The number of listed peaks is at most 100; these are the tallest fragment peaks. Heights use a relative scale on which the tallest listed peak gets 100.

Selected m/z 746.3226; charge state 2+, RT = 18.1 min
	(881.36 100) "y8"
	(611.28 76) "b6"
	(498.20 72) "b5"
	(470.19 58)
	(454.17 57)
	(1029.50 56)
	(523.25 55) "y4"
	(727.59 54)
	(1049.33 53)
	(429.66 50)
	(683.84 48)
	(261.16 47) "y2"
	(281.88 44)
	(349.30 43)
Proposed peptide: SGDTHLGGEDFDNK
Posterior probability: 0.85
Lower-ranked matches: something unlisted (0.15)
Mods: none | Calculated mass: 1490.6274 Da | Matched intensity: 43% | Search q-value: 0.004 | Neutral mass: 1490.631 Da | Specificity: one end was not made by the enzyme

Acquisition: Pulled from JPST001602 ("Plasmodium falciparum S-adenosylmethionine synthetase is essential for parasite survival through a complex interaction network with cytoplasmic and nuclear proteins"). Proteolysis: trypsin. How were the ions fragmented? By HCD.